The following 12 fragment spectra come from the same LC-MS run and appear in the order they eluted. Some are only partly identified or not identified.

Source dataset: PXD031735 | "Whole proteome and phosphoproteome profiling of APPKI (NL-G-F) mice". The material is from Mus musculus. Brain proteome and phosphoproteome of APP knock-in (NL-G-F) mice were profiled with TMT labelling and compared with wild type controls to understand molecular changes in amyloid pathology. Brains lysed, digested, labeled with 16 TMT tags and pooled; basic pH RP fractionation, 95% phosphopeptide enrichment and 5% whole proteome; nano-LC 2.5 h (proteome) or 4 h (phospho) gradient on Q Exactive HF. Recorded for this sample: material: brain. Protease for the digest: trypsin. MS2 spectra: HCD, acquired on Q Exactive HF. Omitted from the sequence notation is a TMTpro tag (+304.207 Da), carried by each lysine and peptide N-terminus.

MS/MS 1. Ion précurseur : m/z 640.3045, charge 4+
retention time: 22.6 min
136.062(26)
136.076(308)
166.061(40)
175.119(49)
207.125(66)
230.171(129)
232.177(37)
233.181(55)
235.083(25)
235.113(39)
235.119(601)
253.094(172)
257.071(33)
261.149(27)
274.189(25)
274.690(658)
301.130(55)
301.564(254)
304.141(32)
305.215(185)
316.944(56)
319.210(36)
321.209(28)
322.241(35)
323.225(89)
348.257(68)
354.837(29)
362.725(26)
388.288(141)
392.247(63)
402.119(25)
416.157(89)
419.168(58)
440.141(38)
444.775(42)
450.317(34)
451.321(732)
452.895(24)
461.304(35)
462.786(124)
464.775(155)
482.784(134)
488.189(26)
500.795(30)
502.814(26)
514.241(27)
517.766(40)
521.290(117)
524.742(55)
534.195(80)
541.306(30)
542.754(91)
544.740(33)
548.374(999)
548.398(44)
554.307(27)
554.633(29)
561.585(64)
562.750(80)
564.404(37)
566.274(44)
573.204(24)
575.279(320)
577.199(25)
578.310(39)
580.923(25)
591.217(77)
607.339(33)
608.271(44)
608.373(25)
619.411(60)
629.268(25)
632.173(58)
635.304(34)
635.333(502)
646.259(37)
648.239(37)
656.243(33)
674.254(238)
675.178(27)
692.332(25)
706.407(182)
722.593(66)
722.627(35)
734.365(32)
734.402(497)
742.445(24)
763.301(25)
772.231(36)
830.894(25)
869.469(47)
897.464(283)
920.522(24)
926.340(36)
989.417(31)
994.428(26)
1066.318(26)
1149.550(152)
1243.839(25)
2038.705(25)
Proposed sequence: SEGGVYHDPHS(+79.97)DDGTAPK selected as M+1
Confidence: 0.65
Not ruled out: SEGGVYHDPHSDDGT(+79.97)APK selected as M+1 - 0.30
These differ only in where the modification sits.
Ion assignments (top candidate): 136.076 Y immonium, 207.125 int PH-CO, 235.119 int PH, 253.094 int HD, 274.690 y2++, 301.130 int YH, 305.215 cleaved tag, 392.247 b1, 402.119 int PHS(+79.97), 416.157 int YHD, 451.321 y1, 517.766 b7++, 521.290 b2, 548.374 y2, 566.274 b8-H2O++, 575.279 b8++, 578.310 b3, 607.339 a4, 619.411 y3, 632.173 int PHS(+79.97)DD, 635.333 b4, 692.332 b10++, 706.407 a5, 734.402 b5, 869.469 a6, 897.464 b6, 1149.550 b8

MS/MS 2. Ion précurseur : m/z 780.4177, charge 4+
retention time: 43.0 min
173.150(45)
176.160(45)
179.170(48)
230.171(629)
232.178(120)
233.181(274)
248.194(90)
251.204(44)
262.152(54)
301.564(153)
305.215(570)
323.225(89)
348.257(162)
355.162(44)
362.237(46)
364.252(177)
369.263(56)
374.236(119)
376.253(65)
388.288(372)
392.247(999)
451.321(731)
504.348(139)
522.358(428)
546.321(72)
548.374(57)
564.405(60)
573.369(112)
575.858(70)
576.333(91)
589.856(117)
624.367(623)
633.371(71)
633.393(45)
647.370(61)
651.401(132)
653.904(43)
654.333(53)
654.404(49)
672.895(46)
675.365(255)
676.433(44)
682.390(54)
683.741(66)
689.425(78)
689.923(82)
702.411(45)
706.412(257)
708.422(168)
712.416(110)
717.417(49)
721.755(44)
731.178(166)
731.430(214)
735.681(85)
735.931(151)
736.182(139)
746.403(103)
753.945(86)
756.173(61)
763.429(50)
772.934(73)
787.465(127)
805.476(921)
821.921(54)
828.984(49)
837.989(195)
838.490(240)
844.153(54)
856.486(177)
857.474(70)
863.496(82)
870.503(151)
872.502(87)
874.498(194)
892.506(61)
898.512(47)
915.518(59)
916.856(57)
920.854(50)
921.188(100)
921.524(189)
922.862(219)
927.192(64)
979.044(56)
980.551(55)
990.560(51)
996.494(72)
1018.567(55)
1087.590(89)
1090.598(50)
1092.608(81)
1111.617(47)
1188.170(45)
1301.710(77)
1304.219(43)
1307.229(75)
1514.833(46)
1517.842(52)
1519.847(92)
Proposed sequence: SPGEAKS(+79.97)PAEAKS(+79.97)PGEAK selected as M+1
Confidence: 0.99
Not ruled out: none found
Share of listed intensity explained: 50%; Order not fixed by the main ion series: P2-G3, S7-E10, A11-S13
Ion assignments: 305.215 cleaved tag, 355.162 int PGEA, 364.252 a1, 392.247 b1, 451.321 y1, 504.348 y2-H2O, 522.358 y2, 546.321 b3, 589.856 b6++, 624.367 b7-H3PO4++, 633.393 y3-H2O, 647.370 a4, 651.401 y3, 653.904 y7-H3PO4++, 654.404 y7-H3PO4++ M+1, 672.895 b8-H3PO4++, 675.365 b4, 689.425 y8-H3PO4++, 689.923 y8-H3PO4++ M+1, 708.422 y4, 746.403 b5, 753.945 y9-H3PO4++, 772.934 b10-H3PO4++, 787.465 y5-H2O, 805.476 y5, 821.921 b10++, 837.989 y11-H3PO4++, 838.490 y11-H3PO4++ M+1, 874.498 y6-H3PO4

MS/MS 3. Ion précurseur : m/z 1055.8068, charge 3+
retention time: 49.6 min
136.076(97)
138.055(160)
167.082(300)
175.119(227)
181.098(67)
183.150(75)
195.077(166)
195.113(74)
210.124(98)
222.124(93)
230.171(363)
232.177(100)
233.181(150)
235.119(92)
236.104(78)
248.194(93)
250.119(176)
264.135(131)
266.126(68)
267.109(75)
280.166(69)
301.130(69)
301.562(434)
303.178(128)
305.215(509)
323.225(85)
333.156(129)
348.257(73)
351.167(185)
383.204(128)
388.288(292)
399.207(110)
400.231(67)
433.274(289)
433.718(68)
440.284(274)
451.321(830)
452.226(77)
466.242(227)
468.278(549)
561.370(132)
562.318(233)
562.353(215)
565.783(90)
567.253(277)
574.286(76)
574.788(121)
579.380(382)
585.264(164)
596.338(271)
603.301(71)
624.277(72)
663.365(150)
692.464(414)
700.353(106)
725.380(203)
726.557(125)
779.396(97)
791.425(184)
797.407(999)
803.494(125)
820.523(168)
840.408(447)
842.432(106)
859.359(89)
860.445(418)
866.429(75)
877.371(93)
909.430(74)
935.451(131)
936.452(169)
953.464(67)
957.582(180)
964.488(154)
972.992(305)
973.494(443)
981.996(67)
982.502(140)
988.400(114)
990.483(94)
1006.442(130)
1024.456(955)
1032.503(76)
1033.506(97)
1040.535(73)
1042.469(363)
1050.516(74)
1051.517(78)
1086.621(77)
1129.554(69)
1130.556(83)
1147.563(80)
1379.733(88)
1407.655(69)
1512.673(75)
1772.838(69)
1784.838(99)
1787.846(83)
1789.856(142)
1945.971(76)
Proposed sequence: YQEDS(+79.97)DPERS(+79.97)DYEEHQLQK selected as M+1
Confidence: 0.45
Not ruled out: YQEDSDPERS(+79.97)DY(+79.97)EEHQLQK selected as M+1 - 0.40; other - 0.15
These differ only in where the modification sits.
Ion assignments (top candidate): 136.076 Y immonium, 305.215 cleaved tag, 383.204 int PER, 440.284 a1, 451.321 y1, 468.278 b1, 561.370 y2-H2O, 562.353 y2-NH3, 579.380 y2, 596.338 b2, 692.464 y3, 725.380 b3, 803.494 y4-NH3, 820.523 y4, 840.408 b4, 909.430 b5-H3PO4, 957.582 y5, 972.992 y13-H3PO4++, 973.494 y13-H3PO4++ M+1, 1024.456 b6-H3PO4, 1086.621 y6

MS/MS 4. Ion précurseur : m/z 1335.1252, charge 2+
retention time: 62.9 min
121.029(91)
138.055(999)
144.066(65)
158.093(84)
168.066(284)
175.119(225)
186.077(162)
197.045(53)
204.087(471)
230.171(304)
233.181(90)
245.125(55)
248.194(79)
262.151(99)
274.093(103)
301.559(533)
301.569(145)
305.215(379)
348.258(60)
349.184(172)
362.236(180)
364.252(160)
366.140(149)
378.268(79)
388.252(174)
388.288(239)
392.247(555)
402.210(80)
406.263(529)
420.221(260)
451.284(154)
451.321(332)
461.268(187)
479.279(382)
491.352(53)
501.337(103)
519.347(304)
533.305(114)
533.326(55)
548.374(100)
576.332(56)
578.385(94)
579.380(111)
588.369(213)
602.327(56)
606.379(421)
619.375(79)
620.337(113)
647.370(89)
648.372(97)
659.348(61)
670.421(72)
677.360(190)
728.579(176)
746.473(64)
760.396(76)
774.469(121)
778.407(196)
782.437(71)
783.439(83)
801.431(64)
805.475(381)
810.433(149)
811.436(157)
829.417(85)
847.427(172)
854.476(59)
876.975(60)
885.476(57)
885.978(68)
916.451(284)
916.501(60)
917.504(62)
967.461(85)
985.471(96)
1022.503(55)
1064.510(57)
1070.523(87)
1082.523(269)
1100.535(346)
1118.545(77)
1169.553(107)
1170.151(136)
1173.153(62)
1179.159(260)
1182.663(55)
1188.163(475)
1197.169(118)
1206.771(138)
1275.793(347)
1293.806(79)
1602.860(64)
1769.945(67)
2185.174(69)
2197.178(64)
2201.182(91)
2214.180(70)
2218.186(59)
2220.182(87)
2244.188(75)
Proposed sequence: TLSPAKSPS(+79.97)S(+79.97)S(+79.97)TGSIASSR
Confidence: 0.50
Not ruled out: TLSPAKSPS(+79.97)S(+79.97)ST(+79.97)GSIASSR - 0.15; TLSPAKS(+79.97)PSS(+79.97)S(+79.97)TGSIASSR - 0.10; TLSPAKS(+79.97)PS(+79.97)SS(+79.97)TGSIASSR - 0.10; other - 0.15
These differ only in where the modification sits.
Ion assignments (top candidate): 158.093 y1-NH3, 175.119 y1, 245.125 y2-NH3, 262.151 y2, 305.215 cleaved tag, 349.184 y3, 378.268 a1, 402.210 y4-H2O, 406.263 b1, 420.221 y4, 491.352 a2, 501.337 b2-H2O, 519.347 b2, 533.305 y5, 578.385 a3, 588.369 b3-H2O, 602.327 y6-H2O, 606.379 b3, 620.337 y6, 659.348 y7-H2O, 677.360 y7, 746.473 a5, 760.396 y8-H2O, 774.469 b5, 778.407 y8, 847.427 y9-H3PO4, 1206.771 b6, 1275.793 b7-H2O, 1293.806 b7

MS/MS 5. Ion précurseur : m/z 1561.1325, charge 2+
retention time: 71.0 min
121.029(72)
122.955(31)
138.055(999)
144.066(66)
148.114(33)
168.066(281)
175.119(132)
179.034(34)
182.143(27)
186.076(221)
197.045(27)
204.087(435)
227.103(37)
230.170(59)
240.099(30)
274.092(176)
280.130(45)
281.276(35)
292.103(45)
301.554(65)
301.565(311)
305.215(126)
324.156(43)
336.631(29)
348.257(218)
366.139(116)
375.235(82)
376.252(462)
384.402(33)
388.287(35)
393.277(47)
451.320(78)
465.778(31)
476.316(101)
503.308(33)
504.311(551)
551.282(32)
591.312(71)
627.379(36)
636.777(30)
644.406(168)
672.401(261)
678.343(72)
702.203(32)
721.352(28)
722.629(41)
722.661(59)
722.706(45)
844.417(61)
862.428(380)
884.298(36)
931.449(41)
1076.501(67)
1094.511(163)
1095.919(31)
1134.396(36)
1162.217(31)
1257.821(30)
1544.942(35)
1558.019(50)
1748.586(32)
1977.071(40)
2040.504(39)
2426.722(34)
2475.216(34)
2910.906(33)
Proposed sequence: AQPAPPELNS(+79.97)ES(+79.97)EDYS(+79.97)PSSSETVR
Confidence: 0.90
Not ruled out: none found
Precursor error: -2.3 ppm; Share of listed intensity explained: 41%; Order not fixed by the main ion series: P3-A4, P5-S16, P17-S18, S20-E21, T22-V23
Ion assignments: 175.119 y1, 305.215 cleaved tag, 324.156 int PPE, 348.257 a1, 375.235 y3, 376.252 b1, 476.316 a2, 504.311 b2, 551.282 int PPELN, 591.312 y5, 644.406 a4, 672.401 b4, 678.343 y6, 844.417 y8-H2O, 862.428 y8, 931.449 y9-H3PO4, 1094.511 y10-H3PO4

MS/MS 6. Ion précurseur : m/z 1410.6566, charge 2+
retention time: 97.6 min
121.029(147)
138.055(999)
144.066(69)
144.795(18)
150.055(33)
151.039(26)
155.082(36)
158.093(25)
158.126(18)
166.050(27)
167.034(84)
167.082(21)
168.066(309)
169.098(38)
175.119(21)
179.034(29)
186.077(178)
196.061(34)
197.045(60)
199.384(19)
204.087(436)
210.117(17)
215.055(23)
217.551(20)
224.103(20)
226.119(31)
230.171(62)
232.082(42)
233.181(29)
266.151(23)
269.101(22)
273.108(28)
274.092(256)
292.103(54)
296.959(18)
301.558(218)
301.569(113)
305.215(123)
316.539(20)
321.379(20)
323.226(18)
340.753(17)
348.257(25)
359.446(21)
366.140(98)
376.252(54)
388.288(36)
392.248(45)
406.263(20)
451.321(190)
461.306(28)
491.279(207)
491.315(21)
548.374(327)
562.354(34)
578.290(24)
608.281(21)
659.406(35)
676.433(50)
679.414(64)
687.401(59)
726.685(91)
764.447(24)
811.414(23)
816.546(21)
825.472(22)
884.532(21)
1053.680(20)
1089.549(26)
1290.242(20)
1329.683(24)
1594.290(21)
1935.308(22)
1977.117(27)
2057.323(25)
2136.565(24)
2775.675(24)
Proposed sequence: SVASNQSEMEYSS(+79.97)LQDMPK selected as M+1
Confidence: 0.20
Not ruled out: SVASNQSEMEYS(+79.97)SLQDMPK selected as M+1 - 0.20; SVASNQS(+79.97)EMEYSSLQDMPK selected as M+1 - 0.15; SVAS(+79.97)NQSEMEYSSLQDMPK selected as M+1 - 0.05; other - 0.40
These differ only in where the modification sits.
Ion assignments (top candidate): 305.215 cleaved tag, 392.248 b1, 451.321 y1, 491.315 b2, 548.374 y2, 562.354 b3, 679.414 y3, 1089.549 b8-H2O

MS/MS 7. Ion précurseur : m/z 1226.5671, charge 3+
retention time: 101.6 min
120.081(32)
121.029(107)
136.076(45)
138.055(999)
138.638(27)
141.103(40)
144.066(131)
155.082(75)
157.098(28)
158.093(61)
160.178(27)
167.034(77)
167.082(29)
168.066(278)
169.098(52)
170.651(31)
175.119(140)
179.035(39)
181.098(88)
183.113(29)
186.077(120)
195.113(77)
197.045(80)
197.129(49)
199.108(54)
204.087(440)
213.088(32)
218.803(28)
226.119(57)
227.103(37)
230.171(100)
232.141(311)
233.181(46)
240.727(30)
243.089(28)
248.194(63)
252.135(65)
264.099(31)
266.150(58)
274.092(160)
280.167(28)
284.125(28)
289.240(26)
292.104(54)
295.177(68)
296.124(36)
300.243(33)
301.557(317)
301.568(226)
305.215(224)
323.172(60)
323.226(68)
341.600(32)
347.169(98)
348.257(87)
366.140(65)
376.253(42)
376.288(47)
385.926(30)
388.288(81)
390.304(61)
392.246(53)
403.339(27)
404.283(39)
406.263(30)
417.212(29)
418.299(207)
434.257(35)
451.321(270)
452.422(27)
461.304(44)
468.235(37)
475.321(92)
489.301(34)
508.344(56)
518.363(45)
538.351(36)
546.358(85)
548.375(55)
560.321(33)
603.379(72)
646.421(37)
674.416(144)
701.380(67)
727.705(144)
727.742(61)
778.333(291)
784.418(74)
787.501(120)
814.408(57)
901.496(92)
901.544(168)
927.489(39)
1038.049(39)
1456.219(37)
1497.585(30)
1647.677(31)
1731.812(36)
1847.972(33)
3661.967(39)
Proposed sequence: LGAGALNPGS(+79.97)YASLEDTSDKM(+15.99)DGTASDDGR selected as M+2
Confidence: 0.30
Not ruled out: LGAGALNPGSYAS(+79.97)LEDTSDKM(+15.99)DGTASDDGR selected as M+2 - 0.15; LGAGALNPGSYASLEDTS(+79.97)DKM(+15.99)DGTASDDGR selected as M+2 - 0.15; LGAGALNPGSYASLEDT(+79.97)SDKM(+15.99)DGTASDDGR selected as M+2 - 0.15; other - 0.25
These differ only in where the modification sits.
Ion assignments (top candidate): 136.076 Y immonium, 158.093 y1-NH3, 175.119 y1, 232.141 y2, 305.215 cleaved tag, 347.169 y3, 390.304 a1, 418.299 b1, 475.321 b2, 518.363 a3, 546.358 b3, 603.379 b4, 646.421 a5, 674.416 b5, 778.333 y8, 787.501 b6, 901.544 b7

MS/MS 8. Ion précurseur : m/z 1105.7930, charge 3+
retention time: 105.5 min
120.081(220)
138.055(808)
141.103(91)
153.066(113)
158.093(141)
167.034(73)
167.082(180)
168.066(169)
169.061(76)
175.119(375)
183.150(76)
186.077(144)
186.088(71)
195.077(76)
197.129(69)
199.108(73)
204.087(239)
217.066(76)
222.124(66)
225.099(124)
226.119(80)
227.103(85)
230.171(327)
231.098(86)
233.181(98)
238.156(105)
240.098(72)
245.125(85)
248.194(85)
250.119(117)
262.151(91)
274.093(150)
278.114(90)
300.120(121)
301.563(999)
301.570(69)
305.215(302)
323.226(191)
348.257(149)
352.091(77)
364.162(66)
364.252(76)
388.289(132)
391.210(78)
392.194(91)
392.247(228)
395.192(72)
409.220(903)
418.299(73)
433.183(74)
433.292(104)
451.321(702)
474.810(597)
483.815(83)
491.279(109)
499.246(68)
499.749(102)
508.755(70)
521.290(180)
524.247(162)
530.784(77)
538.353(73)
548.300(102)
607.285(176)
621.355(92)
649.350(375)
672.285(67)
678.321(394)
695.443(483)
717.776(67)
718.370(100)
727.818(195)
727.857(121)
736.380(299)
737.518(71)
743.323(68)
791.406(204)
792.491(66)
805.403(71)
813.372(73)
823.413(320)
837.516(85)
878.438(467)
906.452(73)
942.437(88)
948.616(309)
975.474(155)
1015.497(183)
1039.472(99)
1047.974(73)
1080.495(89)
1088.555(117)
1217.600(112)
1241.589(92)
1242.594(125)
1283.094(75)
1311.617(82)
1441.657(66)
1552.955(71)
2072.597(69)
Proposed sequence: SEQSSMS(+79.97)IEFGQES(+79.97)PEHSFAMDFSR selected as M+1
Confidence: 0.65
Not ruled out: SEQSSMS(+79.97)IEFGQESPEHS(+79.97)FAMDFSR selected as M+1 - 0.15; SEQSSMSIEFGQES(+79.97)PEHS(+79.97)FAMDFSR selected as M+1 - 0.05; other - 0.15
These differ only in where the modification sits.
Ion assignments (top candidate): 120.081 F immonium, 158.093 y1-NH3, 175.119 y1, 245.125 y2-NH3, 262.151 y2, 305.215 cleaved tag, 364.162 int PEH, 364.252 a1, 391.210 y3-H2O, 392.194 y3-NH3, 392.247 b1, 409.220 y3, 521.290 b2, 524.247 y4, 621.355 a3, 649.350 b3, 718.370 b4-H2O, 736.380 b4, 805.403 b5-H2O, 823.413 b5

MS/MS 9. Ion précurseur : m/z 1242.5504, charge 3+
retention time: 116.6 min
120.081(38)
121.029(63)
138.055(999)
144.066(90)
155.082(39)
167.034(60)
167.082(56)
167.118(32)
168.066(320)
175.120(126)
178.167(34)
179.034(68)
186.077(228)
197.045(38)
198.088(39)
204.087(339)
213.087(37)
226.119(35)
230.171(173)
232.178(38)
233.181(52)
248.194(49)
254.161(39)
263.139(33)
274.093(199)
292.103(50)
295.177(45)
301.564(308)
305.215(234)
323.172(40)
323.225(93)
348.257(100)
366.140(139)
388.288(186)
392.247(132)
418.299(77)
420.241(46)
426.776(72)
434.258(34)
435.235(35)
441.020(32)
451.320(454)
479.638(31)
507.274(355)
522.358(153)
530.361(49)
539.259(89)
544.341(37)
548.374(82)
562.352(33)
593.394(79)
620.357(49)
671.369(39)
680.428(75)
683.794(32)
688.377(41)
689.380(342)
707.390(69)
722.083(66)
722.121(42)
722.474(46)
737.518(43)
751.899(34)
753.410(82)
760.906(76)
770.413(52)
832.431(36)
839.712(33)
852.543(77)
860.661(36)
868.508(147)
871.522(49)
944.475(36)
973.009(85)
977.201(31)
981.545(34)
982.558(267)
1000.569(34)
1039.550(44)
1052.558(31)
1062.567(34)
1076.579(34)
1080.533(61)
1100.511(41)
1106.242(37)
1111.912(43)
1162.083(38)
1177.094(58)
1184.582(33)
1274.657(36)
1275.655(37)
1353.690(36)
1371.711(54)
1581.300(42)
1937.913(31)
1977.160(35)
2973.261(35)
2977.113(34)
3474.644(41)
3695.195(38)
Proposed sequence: SDISPLT(+79.97)PRES(+79.97)S(+79.97)PLYS(+79.97)PGFSDSTSAAK
Confidence: 0.35
Not ruled out: SDISPLT(+79.97)PRESS(+79.97)PLY(+79.97)S(+79.97)PGFSDSTSAAK - 0.25; SDISPLT(+79.97)PRES(+79.97)SPLY(+79.97)S(+79.97)PGFSDSTSAAK - 0.05; SDISPLT(+79.97)PRES(+79.97)S(+79.97)PLY(+79.97)SPGFSDSTSAAK - 0.05; other - 0.30
These differ only in where the modification sits.
Ion assignments (top candidate): 120.081 F immonium, 305.215 cleaved tag, 392.247 b1, 451.320 y1, 507.274 b2, 522.358 y2, 593.394 y3, 620.357 b3, 680.428 y4, 689.380 b4-H2O, 707.390 b4, 868.508 y6, 1000.569 b7-H3PO4, 1052.558 y8-H2O, 1080.533 b7-H2O, 1274.657 y10, 1275.655 y10 M+1, 1353.690 y11-H2O, 1371.711 y11

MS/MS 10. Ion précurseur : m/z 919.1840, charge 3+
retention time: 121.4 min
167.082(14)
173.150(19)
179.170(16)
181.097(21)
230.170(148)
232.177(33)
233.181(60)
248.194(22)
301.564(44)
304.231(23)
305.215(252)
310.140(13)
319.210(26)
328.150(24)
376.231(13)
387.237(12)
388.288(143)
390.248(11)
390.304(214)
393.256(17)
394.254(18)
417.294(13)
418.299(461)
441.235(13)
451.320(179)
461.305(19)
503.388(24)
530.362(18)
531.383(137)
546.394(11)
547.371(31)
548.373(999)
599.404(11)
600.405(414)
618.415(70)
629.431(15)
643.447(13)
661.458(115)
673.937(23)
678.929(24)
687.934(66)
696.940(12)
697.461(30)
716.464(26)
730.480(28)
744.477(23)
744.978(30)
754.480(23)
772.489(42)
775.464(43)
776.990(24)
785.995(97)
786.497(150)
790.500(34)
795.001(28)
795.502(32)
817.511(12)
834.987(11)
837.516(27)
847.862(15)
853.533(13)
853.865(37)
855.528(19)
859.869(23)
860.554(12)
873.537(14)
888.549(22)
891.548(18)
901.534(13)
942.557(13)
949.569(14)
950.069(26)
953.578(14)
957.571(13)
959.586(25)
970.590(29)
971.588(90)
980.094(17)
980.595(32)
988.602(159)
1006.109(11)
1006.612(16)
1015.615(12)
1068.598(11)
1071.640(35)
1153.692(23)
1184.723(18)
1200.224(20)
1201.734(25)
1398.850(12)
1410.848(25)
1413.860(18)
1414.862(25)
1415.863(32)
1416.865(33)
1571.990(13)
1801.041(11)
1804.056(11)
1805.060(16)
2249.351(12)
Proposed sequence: LLS(+79.97)PGTSKIT(+79.97)PTELPK selected as M+1
Confidence: 0.70
Not ruled out: LLSPGTS(+79.97)KIT(+79.97)PTELPK selected as M+1 - 0.20; LLSPGT(+79.97)SKIT(+79.97)PTELPK selected as M+1 - 0.10
These differ only in where the modification sits.
Ion assignments (top candidate): 305.215 cleaved tag, 310.140 int PTE-H2O, 328.150 int PTE, 387.237 y4-NH3++, 390.304 a1, 418.299 b1, 441.235 int PTEL, 451.320 y1, 503.388 a2, 530.362 y2-H2O, 531.383 b2, 546.394 int KI, 548.373 y2, 600.405 b3-H3PO4, 643.447 y3-H2O, 661.458 y3, 687.934 b8-H3PO4++, 697.461 b4-H3PO4, 744.477 b9-H3PO4++, 744.978 b9-H3PO4++ M+1, 754.480 b5-H3PO4, 772.489 y4-H2O, 775.464 int PGTSK, 790.500 y4, 834.987 b10-H3PO4++, 855.528 b6-H3PO4, 873.537 y5-H2O, 888.549 int PGTSKI, 891.548 y5, 942.557 b7-H3PO4, 970.590 y6-H2O, 971.588 y6-H2O M+1, 980.094 y13-H3PO4++, 980.595 y13-H3PO4++ M+1, 988.602 y6, 1071.640 y7-H3PO4, 1184.723 y8-H3PO4

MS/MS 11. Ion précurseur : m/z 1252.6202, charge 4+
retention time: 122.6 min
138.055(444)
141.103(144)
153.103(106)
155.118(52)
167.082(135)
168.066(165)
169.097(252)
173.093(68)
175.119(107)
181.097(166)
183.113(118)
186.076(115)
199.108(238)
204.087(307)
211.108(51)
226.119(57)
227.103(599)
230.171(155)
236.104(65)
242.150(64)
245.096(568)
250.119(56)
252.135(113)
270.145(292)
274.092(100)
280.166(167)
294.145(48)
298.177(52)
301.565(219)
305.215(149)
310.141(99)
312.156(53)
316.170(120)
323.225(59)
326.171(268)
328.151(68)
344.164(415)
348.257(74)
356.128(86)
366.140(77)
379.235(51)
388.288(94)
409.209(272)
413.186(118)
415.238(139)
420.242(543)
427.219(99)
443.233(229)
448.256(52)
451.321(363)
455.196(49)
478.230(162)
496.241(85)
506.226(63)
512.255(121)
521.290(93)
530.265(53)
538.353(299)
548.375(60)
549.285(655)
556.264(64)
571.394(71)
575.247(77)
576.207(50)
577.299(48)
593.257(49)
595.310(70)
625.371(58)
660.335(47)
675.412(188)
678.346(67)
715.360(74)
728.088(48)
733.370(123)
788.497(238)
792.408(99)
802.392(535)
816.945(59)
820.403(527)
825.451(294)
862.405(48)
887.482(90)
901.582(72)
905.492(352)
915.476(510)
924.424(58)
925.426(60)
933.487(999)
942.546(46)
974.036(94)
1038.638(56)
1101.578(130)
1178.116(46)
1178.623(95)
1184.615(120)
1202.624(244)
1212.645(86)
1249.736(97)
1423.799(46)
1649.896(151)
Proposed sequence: DEPSSLPATPEVTEPM(+15.99)VVSVPS(+79.97)LES(+79.97)PSLPESSPNHILHSK selected as M+2
Confidence: 0.45
Not ruled out: DEPSSLPATPEVT(+79.97)EPM(+15.99)VVS(+79.97)VPSLESPSLPESSPNHILHSK selected as M+2 - 0.10; DEPSSLPATPEVTEPM(+15.99)VVSVPSLES(+79.97)PS(+79.97)LPESSPNHILHSK selected as M+2 - 0.05; DEPSSLPATPEVTEPM(+15.99)VVS(+79.97)VPSLES(+79.97)PSLPESSPNHILHSK selected as M+2 - 0.05; other - 0.35
These differ only in where the modification sits.
Ion assignments (top candidate): 141.103 int PA-CO, 169.097 int PA, 173.093 int AT, 181.097 int TP-H2O, 199.108 int TP, 227.103 int EP, 245.096 int PM(+15.99), 252.135 int PAT-H2O, 270.145 int PAT, 280.166 int SLP-H2O, 298.177 int SLP, 305.215 cleaved tag, 310.141 int TPE-H2O, 326.171 int PEV, 328.151 int TPE, 344.164 int PM(+15.99)V, 420.242 b1, 427.219 int TPEV, 443.233 int PM(+15.99)VV, 451.321 y1, 496.241 int PATPE, 521.290 a2, 530.265 int PM(+15.99)VVS, 538.353 y2, 549.285 b2, 556.264 int PEVTE, 595.310 int PATPEV, 625.371 y8++, 675.412 y3, 715.360 b4-H2O, 733.370 b4, 788.497 y4, 792.408 a5, 802.392 b5-H2O, 816.945 y12-NH3++, 820.403 b5, 825.451 y12++, 901.582 y5, 905.492 a6, 915.476 b6-H2O, 933.487 b6, 974.036 y15++, 1038.638 y6, 1101.578 b8, 1184.615 b9-H2O, 1202.624 b9, 1249.736 y8, 1423.799 y10, 1649.896 y12

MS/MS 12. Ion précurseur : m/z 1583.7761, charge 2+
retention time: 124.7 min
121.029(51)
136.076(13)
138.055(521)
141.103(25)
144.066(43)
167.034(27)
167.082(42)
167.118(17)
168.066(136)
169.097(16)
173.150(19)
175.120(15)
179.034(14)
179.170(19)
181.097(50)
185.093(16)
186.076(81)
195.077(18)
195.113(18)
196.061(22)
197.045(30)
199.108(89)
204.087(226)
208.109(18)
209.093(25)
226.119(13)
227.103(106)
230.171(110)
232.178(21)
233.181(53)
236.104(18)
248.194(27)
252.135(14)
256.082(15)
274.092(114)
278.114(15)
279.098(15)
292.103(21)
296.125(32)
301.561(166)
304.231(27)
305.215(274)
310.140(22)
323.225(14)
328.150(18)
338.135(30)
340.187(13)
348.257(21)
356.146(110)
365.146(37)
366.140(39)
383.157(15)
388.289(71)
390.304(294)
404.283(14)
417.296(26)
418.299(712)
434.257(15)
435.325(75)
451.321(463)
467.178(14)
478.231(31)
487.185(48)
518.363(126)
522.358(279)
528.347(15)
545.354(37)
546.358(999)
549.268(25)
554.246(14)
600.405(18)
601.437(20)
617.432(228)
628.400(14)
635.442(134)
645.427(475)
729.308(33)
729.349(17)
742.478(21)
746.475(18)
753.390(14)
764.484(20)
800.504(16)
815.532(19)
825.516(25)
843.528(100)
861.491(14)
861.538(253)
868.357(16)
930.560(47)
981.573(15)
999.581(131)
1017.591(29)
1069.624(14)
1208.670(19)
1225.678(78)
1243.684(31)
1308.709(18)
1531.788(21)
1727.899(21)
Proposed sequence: LQVPTPEEMSNLT(+79.97)PESS(+79.97)PELAK selected as M+1
Confidence: 0.65
Not ruled out: LQVPTPEEMS(+79.97)NLTPESS(+79.97)PELAK selected as M+1 - 0.25
These differ only in where the modification sits.
Ion assignments (top candidate): 181.097 int PT-H2O, 199.108 int PT, 209.093 int PE-H2O, 227.103 int PE, 305.215 cleaved tag, 310.140 int TPE-H2O, 328.150 int TPE, 338.135 int PEE-H2O, 340.187 int PEL, 356.146 int PEE, 390.304 a1, 418.299 b1, 451.321 y1, 487.185 int PEEM, 518.363 a2, 522.358 y2, 528.347 b2-H2O, 546.358 b2, 554.246 int PTPEE, 617.432 a3, 628.400 b3-NH3, 635.442 y3, 645.427 b3, 742.478 b4, 746.475 y4-H2O, 764.484 y4, 815.532 a5, 825.516 b5-H2O, 843.528 b5, 861.538 y5, 930.560 y6-H3PO4, 1017.591 y7-H3PO4, 1069.624 b7, 1243.684 y9-H3PO4